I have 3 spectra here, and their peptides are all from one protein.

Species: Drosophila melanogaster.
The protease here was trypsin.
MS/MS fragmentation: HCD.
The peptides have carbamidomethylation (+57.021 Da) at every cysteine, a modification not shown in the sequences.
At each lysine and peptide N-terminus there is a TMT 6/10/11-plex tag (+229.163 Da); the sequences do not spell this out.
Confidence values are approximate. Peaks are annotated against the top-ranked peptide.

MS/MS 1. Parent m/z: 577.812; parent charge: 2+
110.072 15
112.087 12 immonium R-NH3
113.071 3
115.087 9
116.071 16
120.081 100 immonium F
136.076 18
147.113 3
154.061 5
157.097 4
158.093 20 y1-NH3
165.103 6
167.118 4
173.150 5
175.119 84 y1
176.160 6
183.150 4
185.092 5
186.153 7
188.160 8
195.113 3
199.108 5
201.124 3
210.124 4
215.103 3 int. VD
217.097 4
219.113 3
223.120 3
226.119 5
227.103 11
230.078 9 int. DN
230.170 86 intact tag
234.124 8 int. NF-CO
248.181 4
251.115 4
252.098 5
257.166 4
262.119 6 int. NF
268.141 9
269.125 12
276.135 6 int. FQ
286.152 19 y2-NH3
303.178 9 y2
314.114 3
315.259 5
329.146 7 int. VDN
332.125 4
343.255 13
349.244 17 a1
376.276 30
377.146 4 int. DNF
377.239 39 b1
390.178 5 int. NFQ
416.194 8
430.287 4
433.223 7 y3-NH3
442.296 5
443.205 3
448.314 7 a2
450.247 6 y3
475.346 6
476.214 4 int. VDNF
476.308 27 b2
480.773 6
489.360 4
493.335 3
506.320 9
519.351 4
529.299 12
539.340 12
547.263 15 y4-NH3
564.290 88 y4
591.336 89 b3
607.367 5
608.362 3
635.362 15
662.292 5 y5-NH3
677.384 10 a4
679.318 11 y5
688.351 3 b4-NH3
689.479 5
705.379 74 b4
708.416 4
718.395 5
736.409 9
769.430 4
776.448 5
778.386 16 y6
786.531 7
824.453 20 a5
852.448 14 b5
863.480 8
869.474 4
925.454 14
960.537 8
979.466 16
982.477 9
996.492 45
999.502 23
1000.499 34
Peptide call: FVDNFQR
Probability correct: 99%

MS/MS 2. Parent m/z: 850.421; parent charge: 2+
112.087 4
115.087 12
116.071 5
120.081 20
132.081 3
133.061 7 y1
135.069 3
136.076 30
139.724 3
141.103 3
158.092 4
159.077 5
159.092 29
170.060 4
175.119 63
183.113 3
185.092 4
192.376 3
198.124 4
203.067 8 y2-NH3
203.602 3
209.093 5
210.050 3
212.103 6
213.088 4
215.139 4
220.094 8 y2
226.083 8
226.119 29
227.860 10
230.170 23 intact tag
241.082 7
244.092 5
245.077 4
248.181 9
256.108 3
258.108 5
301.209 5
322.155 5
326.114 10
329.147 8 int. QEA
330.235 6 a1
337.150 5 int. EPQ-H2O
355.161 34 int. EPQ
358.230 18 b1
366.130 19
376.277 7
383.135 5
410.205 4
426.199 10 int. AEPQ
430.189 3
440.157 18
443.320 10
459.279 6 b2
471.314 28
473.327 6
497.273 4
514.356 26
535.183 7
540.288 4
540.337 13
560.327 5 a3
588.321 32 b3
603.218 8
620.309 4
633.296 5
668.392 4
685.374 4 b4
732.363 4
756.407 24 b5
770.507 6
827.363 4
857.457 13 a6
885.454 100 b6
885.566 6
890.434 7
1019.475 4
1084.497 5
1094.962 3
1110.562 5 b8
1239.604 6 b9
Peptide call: QTEPAEPQEAVASN
Probability correct: 99%

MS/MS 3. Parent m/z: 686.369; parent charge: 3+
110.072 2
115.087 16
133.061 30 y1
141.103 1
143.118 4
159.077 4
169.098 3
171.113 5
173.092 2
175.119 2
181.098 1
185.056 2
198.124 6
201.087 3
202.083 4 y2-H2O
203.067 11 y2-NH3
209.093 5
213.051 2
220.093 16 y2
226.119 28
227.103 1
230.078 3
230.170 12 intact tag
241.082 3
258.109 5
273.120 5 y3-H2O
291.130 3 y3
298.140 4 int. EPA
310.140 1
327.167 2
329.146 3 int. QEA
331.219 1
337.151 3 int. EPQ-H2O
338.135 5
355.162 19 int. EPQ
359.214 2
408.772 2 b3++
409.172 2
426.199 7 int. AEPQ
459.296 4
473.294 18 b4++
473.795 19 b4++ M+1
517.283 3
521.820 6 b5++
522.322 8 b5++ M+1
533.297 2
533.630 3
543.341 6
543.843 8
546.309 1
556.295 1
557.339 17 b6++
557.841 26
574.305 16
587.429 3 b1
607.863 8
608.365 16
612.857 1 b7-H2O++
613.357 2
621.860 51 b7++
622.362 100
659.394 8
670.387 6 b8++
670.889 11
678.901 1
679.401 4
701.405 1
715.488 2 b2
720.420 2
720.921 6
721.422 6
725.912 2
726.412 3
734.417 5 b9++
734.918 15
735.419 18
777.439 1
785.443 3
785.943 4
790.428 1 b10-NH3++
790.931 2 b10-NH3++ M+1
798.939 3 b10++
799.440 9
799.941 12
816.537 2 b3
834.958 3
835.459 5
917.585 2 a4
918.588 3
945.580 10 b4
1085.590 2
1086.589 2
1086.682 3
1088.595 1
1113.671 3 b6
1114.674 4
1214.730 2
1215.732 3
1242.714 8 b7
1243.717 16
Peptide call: KQTEPAEPQEAVASN
Probability correct: 99%

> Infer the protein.
Large ribosomal subunit protein uL1m (mRpL1, Q9VHT5).

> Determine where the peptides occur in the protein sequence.
FVDNFQR (138-144), KQTEPAEPQEAVASN (340-354), QTEPAEPQEAVASN (341-354).

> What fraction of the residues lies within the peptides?
22 of 354 residues, which is 6%.